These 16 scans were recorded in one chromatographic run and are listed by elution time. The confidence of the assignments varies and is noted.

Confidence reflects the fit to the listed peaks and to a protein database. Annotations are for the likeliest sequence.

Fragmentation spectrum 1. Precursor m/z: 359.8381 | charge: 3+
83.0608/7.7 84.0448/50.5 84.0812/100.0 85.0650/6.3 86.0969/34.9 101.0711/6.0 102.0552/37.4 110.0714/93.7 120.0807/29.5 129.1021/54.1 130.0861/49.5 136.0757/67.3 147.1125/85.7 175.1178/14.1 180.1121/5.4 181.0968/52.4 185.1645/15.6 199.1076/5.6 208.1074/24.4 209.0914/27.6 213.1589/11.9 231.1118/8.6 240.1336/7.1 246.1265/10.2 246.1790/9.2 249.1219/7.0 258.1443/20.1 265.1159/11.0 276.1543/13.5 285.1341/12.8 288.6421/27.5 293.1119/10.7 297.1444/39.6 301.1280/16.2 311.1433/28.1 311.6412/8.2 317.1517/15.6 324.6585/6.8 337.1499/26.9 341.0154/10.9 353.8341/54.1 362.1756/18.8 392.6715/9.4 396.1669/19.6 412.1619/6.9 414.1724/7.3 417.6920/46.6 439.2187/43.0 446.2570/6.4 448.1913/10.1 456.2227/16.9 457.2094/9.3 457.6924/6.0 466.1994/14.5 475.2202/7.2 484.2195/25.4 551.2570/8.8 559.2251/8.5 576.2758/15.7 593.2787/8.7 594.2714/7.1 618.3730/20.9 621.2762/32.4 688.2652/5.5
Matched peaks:
* 147.1125 = y1 +K
* 276.1543 = y2 +E
* 439.2187 = y3 +Y
* 576.2758 = y4 +H
* 288.6421 = y4(2+)
* 362.1756 = y5(2+) +F
* 475.2202 = y7(2+) +PE
* 317.1517 = y7(3+)
* 466.1994 = b7(2+)
* 129.1021 = y1-18
* 130.0861 = y1-17
* 258.1443 = y2-18
* 417.6920 = y6-18(2+)
* 208.1074 = b2-18
* 209.0914 = b2-17
* 337.1499 = b3-18
* 484.2195 = b4-18
* 621.2762 = b5-18
* 311.1433 = b5-18(2+)
* 392.6715 = b6-18(2+)
* 101.0711 = a1
* 353.8341 = precursor-18(3+)
* 265.1159 = internal-YE-28
* 285.1341 = internal-FH
* 293.1119 = internal-YE
* 301.1280 = internal-HY
* 84.0448 = imm(E-18)
* 84.0812 = imm(K-17)
* 102.0552 = imm(E)
* 110.0714 = imm(H)
* 120.0807 = imm(F)
* 136.0757 = imm(Y)
Assignment: QPEFHYEK [near certain]
Mods: none
Theoretical neutral mass: 1076.4927 Da
Species: Bacillus atrophaeus

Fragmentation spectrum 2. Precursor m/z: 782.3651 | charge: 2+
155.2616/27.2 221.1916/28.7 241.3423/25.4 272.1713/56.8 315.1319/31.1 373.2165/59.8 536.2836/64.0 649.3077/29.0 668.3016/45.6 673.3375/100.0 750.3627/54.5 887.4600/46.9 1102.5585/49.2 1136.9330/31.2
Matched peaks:
* 272.1713 = y2 +PR
* 373.2165 = y3 +T
* 536.2836 = y4 +Y
* 673.3375 = y5 +H
* 887.4600 = y7 +TI
* 1102.5585 = y9 +SQ
* 315.1319 = b3 +GQE
* 750.3627 = precursor-64(2+)
Assignment: GQEM(ox)SQTIHYTPR [near certain]
Mods: oxidation on M4
Theoretical neutral mass: 1562.7147 Da
Species: Bacillus atrophaeus

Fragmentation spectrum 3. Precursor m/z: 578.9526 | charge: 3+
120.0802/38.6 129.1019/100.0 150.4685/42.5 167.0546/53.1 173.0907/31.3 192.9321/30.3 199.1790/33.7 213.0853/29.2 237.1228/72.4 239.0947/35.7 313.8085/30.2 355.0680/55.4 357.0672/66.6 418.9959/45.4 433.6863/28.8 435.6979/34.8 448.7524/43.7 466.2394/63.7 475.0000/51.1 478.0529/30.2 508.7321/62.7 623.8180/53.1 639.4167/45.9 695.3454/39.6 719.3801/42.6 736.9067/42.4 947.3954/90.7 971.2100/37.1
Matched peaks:
* 508.7321 = y9(2+)
* 466.2394 = b5
* 719.3801 = b8 +PGV
* 129.1019 = y1-18
Assignment: SAAHVPGVPDQSNVNDK [toss-up]

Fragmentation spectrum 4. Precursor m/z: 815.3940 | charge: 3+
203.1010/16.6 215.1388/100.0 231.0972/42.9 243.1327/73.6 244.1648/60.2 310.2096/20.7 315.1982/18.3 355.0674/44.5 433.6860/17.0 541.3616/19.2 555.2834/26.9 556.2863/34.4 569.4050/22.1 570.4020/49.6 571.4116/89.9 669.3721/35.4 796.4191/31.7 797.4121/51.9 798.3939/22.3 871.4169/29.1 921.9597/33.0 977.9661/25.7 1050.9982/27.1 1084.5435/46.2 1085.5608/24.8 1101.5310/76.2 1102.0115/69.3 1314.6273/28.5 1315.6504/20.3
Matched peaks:
* 244.1648 = y2 +PK
* 315.1982 = y3 +A
* 1084.5435 = y10
* 1314.6273 = y12 +ET
* 871.4169 = y16(2+)
* 921.9597 = y17(2+) +T
* 1050.9982 = y19(2+) +EE
* 1101.5310 = y20(2+) +T
* 243.1327 = b2 +IE
* 977.9661 = y18-17(2+)
* 798.3939 = b7-18
* 215.1388 = a2
* 203.1010 = internal-ET-28
* 231.0972 = internal-ET
Assignment: IETEETLNAEETPEKQEASAPK [very likely]
Mods: none
Theoretical neutral mass: 2443.1602 Da
Species: Bacillus atrophaeus

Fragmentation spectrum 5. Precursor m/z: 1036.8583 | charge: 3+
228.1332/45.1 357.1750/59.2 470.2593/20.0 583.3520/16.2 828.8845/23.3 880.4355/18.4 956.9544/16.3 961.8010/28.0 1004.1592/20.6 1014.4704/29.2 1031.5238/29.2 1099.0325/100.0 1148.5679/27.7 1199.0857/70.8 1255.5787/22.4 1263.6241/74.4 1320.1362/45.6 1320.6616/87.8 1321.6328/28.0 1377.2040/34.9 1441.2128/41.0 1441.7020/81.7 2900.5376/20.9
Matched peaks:
* 1014.4704 = y9
* 956.9544 = y16(2+)
* 1099.0325 = y19(2+) +GLN
* 1148.5679 = y20(2+) +V
* 1199.0857 = y21(2+) +T
* 1263.6241 = y22(2+) +E
* 1320.1362 = y23(2+) +L
* 1441.2128 = y25(2+) +EL
* 228.1332 = b2 +VQ
* 357.1750 = b3 +E
* 470.2593 = b4 +L
* 1441.7020 = y25(2+) iso1
Assignment: VQELLETVGLNKEHANRYPHEFSGGQR [very likely]
Mods: none
Theoretical neutral mass: 3107.5537 Da
Species: Bacillus atrophaeus

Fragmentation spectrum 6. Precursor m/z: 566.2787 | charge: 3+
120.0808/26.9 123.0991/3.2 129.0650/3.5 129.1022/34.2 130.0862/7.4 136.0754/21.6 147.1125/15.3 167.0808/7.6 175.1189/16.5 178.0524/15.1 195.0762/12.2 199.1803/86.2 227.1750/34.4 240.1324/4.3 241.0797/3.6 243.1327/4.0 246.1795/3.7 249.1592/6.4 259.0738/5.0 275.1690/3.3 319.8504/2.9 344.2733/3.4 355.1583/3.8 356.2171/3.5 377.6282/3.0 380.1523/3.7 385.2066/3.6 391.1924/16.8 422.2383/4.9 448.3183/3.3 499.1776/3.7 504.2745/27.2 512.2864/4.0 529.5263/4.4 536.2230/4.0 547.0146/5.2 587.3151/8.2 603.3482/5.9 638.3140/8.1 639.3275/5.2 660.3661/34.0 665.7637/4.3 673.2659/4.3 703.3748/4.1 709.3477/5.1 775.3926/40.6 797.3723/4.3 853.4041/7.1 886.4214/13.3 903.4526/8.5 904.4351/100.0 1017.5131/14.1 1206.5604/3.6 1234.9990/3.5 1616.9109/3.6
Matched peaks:
* 147.1125 = y1 +K
* 275.1690 = y2 +Q
* 422.2383 = y3 +F
* 638.3140 = y5 +SE
* 709.3477 = y6 +A
* 853.4041 = y8 +GS
* 129.1022 = y1-18
* 130.0862 = y1-17
* 249.1592 = a2
* 120.0808 = imm(F)
* 136.0754 = imm(Y)
Assignment: LYKEYFGSASEFQK [very likely]
Mods: none
Theoretical neutral mass: 1695.8144 Da
Species: Bacillus atrophaeus
Likely co-fragmented peptide: LLEDGVISER [z=2] - y1 175.1189, b2 227.1750, b3 356.2171, y3 391.1924, y4 504.2745, y5 603.3482, y6 660.3661, y7 775.3926, y8 904.4351, y9 1017.5131

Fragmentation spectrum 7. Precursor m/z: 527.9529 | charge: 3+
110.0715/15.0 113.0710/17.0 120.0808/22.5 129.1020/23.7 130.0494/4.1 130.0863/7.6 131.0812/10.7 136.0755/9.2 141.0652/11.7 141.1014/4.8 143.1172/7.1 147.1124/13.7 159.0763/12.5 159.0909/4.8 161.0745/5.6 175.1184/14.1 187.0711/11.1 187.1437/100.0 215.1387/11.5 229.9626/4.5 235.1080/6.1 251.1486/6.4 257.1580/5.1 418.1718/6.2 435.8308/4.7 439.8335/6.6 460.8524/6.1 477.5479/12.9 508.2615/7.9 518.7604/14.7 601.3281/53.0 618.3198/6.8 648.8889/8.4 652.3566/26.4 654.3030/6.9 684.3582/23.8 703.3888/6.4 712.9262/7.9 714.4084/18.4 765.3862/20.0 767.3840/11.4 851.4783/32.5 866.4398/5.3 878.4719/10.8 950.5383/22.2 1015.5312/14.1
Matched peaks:
* 175.1184 = y1 +R
* 601.3281 = y5
* 714.4084 = y6 +L
* 851.4783 = y7 +H
* 950.5383 = y8 +V
* 684.3582 = y12(2+)
* 215.1387 = b2 +TL
* 652.3566 = y12-64(2+)
* 187.1437 = a2
* 251.1486 = internal-HL
* 418.1718 = internal-GM(ox)NV
* 110.0715 = imm(H)
Assignment: TLGM(ox)NVVHLPELSR [very likely]
Mods: oxidation on M4
Theoretical neutral mass: 1580.8345 Da
Species: Bacillus atrophaeus

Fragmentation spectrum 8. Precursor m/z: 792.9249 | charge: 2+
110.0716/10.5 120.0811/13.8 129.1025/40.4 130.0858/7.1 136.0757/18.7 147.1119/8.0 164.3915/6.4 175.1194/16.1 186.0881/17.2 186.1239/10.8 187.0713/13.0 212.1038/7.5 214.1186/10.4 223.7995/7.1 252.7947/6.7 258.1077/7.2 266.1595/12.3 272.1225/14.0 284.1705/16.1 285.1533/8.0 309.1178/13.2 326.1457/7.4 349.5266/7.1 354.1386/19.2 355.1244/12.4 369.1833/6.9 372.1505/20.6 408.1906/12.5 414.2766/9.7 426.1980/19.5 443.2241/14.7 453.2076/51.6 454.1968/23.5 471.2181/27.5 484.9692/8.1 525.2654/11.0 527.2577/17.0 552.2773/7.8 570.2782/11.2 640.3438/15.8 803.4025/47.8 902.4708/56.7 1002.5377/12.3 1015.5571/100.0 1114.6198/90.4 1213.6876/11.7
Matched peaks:
* 147.1119 = y1 +K
* 284.1705 = y2 +H
* 527.2577 = y4 +NE
* 640.3438 = y5 +L
* 803.4025 = y6 +Y
* 902.4708 = y7 +V
* 1015.5571 = y8 +I
* 1114.6198 = y9 +V
* 1213.6876 = y10 +V
* 187.0713 = b2 +EG
* 258.1077 = b3 +A
* 372.1505 = b4 +N
* 471.2181 = b5 +V
* 570.2782 = b6 +V
* 129.1025 = y1-18
* 130.0858 = y1-17
* 266.1595 = y2-18
* 443.2241 = y7-17(2+)
* 354.1386 = b4-18
* 355.1244 = b4-17
* 453.2076 = b5-18
* 454.1968 = b5-17
* 552.2773 = b6-18
* 186.0881 = internal-AN
* 186.1239 = internal-NV-28
* 214.1186 = internal-NV
* 285.1533 = internal-ANV
* 110.0716 = imm(H)
* 136.0757 = imm(Y)
Assignment: EGANVVIVYLNEHK [near certain]
Mods: none
Theoretical neutral mass: 1583.8308 Da
Species: Bacillus atrophaeus

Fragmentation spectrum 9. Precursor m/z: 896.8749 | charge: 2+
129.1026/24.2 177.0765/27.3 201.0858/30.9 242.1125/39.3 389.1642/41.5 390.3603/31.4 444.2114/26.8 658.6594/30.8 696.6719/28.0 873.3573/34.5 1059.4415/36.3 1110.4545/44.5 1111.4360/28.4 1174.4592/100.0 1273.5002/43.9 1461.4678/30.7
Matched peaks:
* 873.3573 = y7
* 1059.4415 = y8 +W
* 1174.4592 = y9 +D
* 389.1642 = b4
* 129.1026 = y1-18
* 242.1125 = b3-18
* 201.0858 = internal-AE
Assignment: TSAEMVDWYEEM(ox)ASK [very likely]
Mods: oxidation on M12
Theoretical neutral mass: 1791.7332 Da
Species: Bacillus atrophaeus

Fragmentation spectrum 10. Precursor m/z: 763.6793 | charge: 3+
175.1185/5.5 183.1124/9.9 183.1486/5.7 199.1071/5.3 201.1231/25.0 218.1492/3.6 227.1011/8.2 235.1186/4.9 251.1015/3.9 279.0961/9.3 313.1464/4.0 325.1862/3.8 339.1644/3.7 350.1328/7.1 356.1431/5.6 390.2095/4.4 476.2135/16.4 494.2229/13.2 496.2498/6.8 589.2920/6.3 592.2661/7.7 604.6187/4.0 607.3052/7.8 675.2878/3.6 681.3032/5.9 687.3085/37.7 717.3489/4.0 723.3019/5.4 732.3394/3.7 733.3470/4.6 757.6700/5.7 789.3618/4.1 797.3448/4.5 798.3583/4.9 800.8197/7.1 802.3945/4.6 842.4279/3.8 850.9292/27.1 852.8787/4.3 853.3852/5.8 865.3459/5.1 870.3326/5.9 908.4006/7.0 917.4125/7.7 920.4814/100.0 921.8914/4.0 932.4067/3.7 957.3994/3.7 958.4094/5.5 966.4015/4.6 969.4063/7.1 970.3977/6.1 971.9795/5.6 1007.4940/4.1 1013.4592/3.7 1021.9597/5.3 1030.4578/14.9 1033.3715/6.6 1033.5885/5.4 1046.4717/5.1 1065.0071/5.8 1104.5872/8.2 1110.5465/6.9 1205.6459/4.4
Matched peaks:
* 175.1185 = y1 +R
* 390.2095 = y4 +SGA
* 592.2661 = y6 +SD
* 723.3019 = y7 +M
* 870.3326 = y8 +M(ox)
* 476.2135 = b4
* 589.2920 = b5 +L
* 1046.4717 = b9
* 969.4063 = y9-64
* 325.1862 = b3-64
* 687.3085 = b6-17
* 757.6700 = precursor-18(3+)
Assignment: LM(ox)QSLDEVNPIYM(ox)MSDSGAR [very likely]
Mods: oxidation on M2 and oxidation on M13
Theoretical neutral mass: 2288.0123 Da
Species: Bacillus atrophaeus

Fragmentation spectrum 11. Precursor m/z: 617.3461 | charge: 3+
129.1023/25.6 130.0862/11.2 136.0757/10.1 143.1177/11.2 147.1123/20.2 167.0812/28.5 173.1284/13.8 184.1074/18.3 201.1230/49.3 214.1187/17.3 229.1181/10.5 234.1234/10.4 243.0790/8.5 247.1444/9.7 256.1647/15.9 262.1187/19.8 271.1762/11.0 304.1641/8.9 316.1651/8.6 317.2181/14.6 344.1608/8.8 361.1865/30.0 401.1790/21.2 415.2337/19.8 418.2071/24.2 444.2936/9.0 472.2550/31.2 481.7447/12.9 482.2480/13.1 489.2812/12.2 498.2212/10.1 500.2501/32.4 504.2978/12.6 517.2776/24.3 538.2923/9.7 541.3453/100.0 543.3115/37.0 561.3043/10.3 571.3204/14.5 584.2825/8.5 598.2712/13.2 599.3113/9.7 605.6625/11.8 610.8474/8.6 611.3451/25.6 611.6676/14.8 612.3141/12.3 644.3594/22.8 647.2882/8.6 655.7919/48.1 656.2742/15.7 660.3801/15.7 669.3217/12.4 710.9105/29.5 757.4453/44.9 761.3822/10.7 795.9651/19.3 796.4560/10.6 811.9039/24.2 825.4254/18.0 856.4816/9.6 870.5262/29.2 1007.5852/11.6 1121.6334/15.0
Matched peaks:
* 147.1123 = y1 +K
* 317.2181 = y3 +GI
* 543.3115 = y5 +PE
* 644.3594 = y6 +T
* 757.4453 = y7 +L
* 870.5262 = y8 +L
* 1007.5852 = y9 +H
* 504.2978 = y9(2+)
* 1121.6334 = y10 +N
* 610.8474 = y11(2+) +V
* 660.3801 = y12(2+) +V
* 710.9105 = y13(2+) +T
* 795.9651 = y15(2+) +GL
* 129.1023 = y1-18
* 130.0862 = y1-17
* 243.0790 = b2-17
* 612.3141 = b6-18
* 825.4254 = b8-18
* 481.7447 = b9-18(2+)
* 538.2923 = b10-18(2+)
* 611.3451 = precursor-18(3+)
* 611.6676 = precursor-17(3+)
* 482.2480 = b9-18(2+) iso1
Assignment: QMGLTVVNHLLTPEGIK [near certain]
Mods: none
Theoretical neutral mass: 1849.0132 Da
Species: Bacillus atrophaeus

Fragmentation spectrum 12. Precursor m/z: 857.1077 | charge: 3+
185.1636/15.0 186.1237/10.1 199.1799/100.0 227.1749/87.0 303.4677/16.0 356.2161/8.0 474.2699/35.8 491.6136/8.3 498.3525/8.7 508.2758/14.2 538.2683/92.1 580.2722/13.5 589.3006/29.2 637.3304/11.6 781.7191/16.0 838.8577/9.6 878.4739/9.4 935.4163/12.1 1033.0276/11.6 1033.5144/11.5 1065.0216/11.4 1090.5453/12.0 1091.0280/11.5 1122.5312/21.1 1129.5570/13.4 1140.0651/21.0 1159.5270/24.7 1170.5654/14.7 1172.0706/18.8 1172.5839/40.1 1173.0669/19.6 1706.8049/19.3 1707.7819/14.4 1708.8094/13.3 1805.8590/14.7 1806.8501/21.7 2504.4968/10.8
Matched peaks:
* 538.2683 = y4
* 637.3304 = y5 +V
* 878.4739 = y7 +QL
* 1170.5654 = y9 +YE
* 1065.0216 = y17(2+)
* 1122.5312 = y18(2+) +D
* 1172.0706 = y19(2+) +V
* 781.7191 = y19(3+)
* 227.1749 = b2 +IL
* 474.2699 = y4-64
* 1033.0276 = y17-64(2+)
* 1140.0651 = y19-64(2+)
* 1129.5570 = b19-18(2+)
* 199.1799 = a2
Assignment: ILVDDDEELKTKYEQLVPM(ox)FK [very likely]
Mods: oxidation on M19
Theoretical neutral mass: 2568.3033 Da
Species: Bacillus atrophaeus

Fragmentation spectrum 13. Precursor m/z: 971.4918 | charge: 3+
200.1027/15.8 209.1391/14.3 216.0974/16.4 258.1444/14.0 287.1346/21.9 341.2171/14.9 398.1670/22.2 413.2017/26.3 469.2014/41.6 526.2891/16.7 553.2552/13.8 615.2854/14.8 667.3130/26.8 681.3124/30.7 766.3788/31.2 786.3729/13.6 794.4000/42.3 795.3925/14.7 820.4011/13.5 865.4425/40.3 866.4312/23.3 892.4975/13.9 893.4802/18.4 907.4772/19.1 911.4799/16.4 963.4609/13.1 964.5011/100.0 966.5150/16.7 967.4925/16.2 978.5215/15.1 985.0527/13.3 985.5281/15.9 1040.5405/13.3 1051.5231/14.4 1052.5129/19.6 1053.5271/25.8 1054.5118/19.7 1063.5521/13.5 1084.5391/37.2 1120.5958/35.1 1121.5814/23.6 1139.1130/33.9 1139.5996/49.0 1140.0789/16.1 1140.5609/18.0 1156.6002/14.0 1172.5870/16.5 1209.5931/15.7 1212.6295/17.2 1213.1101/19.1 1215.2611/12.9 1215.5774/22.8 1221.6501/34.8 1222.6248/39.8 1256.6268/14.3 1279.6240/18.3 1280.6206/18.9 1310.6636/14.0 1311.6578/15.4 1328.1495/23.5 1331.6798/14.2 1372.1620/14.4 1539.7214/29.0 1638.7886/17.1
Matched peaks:
* 553.2552 = y4
* 681.3124 = y5 +Q
* 794.4000 = y6 +I
* 907.4772 = y7 +L
* 964.5011 = y8 +G
* 1063.5521 = y9 +V
* 1120.5958 = y10 +G
* 1221.6501 = y11 +T
* 1084.5391 = y19(2+)
* 1222.6248 = y21(2+) +YI
* 1279.6240 = y22(2+) +N
* 1328.1495 = y23(2+) +P
* 258.1444 = b3 +VAS
* 1172.5870 = b11
* 615.2854 = b6-17
* 1040.5405 = b10-17
* 1051.5231 = b20-17(2+)
Assignment: VASPNYIGVRDPQYMTGVGLIQFAC(cam)R [near certain]
Mods: carbamidomethylation on C25
Theoretical neutral mass: 2911.4473 Da
Species: Bacillus atrophaeus

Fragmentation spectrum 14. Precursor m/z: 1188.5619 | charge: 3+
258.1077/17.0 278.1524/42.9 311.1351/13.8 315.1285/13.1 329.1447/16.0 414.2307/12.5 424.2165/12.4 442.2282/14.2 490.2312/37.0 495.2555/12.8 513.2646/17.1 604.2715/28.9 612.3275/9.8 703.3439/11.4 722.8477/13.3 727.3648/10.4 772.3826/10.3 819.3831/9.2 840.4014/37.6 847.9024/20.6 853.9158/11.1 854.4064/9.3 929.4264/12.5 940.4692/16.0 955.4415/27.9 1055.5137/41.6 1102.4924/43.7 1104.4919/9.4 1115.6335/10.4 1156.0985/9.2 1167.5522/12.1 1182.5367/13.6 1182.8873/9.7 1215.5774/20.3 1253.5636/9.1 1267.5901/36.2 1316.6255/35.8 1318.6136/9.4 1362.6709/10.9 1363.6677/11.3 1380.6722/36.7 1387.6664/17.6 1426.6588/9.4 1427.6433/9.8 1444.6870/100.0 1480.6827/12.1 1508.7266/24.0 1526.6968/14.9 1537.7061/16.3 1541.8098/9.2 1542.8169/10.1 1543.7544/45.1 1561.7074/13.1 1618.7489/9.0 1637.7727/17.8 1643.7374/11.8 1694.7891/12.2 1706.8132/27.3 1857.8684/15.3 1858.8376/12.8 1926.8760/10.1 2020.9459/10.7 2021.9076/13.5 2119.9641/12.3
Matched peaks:
* 278.1524 = y2 +MK
* 490.2312 = y4 +PD
* 604.2715 = y5 +N
* 703.3439 = y6 +V
* 840.4014 = y7 +H
* 955.4415 = y8 +D
* 1102.4924 = y9 +F
* 1215.5774 = y10 +I
* 1316.6255 = y11 +T
* 1387.6664 = y12 +A
* 1444.6870 = y13 +G
* 722.8477 = y13(2+)
* 1543.7544 = y14 +V
* 772.3826 = y14(2+)
* 1706.8132 = y15 +Y
* 853.9158 = y15(2+)
* 1926.8760 = y17 +GY
* 1561.7074 = y28(2+)
* 258.1077 = b3 +EGA
* 329.1447 = b4 +A
* 442.2282 = b5 +L
* 513.2646 = b6 +A
* 612.3275 = b7 +V
* 727.3648 = b8 +D
* 940.4692 = b10 +GR
* 1055.5137 = b11 +D
* 1267.5901 = b13 +PD
* 1380.6722 = b14 +I
* 1508.7266 = b15 +Q
* 1637.7727 = b16 +E
* 819.3831 = b16(2+)
* 1694.7891 = b17 +G
* 847.9024 = b17(2+)
* 1857.8684 = b18 +Y
* 929.4264 = b18(2+)
* 2020.9459 = b19 +Y
* 2119.9641 = b20 +V
* 1480.6827 = b28(2+)
* 1537.7061 = b29(2+) +N
* 1643.7374 = b31(2+) +PD
* 1426.6588 = y13-18
* 1427.6433 = y13-17
* 311.1351 = b4-18
* 424.2165 = b5-18
* 495.2555 = b6-18
* 1362.6709 = b14-18
* 414.2307 = a5
* 1182.5367 = precursor-18(3+)
* 1182.8873 = precursor-17(3+)
* 315.1285 = internal-QEG
* 1363.6677 = b14-18 iso1
Assignment: EGAALAVDGRDPDIQEGYYVGATIFDHVNPDMK [near certain]
Mods: none
Theoretical neutral mass: 3562.6675 Da
Species: Bacillus atrophaeus

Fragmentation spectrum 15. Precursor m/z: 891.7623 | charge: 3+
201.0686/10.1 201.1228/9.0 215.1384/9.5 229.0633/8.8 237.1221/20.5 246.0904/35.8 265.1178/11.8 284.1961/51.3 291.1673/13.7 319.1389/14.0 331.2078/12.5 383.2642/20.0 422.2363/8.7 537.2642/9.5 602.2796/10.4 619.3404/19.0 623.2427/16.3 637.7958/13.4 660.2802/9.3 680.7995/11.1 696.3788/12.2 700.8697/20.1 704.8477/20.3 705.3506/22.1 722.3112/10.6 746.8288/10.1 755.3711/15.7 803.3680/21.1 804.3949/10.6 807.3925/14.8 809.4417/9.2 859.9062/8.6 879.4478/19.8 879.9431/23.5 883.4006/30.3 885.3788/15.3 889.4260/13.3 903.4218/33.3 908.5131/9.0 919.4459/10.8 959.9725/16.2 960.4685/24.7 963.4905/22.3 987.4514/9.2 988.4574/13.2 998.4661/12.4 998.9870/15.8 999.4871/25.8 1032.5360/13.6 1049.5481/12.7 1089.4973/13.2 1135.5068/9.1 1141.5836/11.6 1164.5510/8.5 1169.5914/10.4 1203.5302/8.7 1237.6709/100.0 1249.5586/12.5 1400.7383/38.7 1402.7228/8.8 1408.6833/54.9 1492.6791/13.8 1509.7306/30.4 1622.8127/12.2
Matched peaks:
* 422.2363 = y3 +FQK
* 537.2642 = y4 +D
* 807.3925 = y7 +GNV
* 1049.5481 = y9 +NK
* 1408.6833 = y12 +PFD
* 704.8477 = y12(2+)
* 755.3711 = y13(2+) +T
* 1622.8127 = y14 +I
* 963.4905 = y17(2+) +TAM
* 998.9870 = y18(2+) +A
* 246.0904 = b2 +MN
* 1164.5510 = b11
* 1509.7306 = b14 +TPF
* 229.0633 = b2-17
* 660.2802 = b6-17
* 1492.6791 = b14-17
* 319.1389 = internal-NFG
* 705.3506 = y12(2+) iso1
* 999.4871 = y18(2+) iso1
Assignment: MNFGNIATAMITPFDNKGNVDFQK [very likely]
Mods: none
Theoretical neutral mass: 2672.2727 Da
Species: Bacillus atrophaeus

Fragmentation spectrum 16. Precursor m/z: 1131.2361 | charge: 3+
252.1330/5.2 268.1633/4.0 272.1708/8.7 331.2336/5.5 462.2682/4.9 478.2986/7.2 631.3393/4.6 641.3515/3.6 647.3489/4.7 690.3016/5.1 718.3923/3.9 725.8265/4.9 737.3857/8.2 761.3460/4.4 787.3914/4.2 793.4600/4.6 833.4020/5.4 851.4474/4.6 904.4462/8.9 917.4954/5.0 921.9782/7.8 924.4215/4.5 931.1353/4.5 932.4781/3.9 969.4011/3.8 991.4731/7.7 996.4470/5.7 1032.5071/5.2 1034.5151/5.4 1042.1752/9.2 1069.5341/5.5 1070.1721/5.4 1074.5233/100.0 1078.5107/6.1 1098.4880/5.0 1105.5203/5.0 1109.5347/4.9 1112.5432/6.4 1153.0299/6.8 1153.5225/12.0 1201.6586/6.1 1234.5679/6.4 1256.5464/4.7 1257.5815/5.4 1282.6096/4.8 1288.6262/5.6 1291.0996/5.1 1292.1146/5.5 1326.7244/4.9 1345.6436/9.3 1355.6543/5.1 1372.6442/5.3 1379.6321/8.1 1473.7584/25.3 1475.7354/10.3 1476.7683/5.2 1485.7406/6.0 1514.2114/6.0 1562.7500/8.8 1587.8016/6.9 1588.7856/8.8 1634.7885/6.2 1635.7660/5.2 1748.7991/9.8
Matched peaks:
* 331.2336 = y3 +LAK
* 478.2986 = y4 +F
* 641.3515 = y5 +Y
* 917.4954 = y7 +YL
* 631.3393 = y10(2+) +KTD
* 1473.7584 = y12 +PD
* 737.3857 = y12(2+)
* 1587.8016 = y13 +N
* 921.9782 = y16(2+) +AAL
* 1485.7406 = y27(2+)
* 1514.2114 = y28(2+) +G
* 1562.7500 = y29(2+) +P
* 1042.1752 = y29(3+)
* 1074.5233 = y30(3+) +P
* 268.1633 = b3 +GLP
Assignment: GLPPGPIANAGESSWDAALNPDKTDYLYFLAK [very likely]
Mods: none
Theoretical neutral mass: 3390.6772 Da
Species: Bacillus atrophaeus

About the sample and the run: The sample was sourced from Bacillus atrophaeus ATCC 9372. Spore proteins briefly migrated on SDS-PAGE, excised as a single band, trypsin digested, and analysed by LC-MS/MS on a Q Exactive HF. Sample details: strain: ATCC 9372; material: spores; extract: SDS-PAGE single band, trypsin digest. Proteolysis was carried out with trypsin. MS used: Q Exactive HF.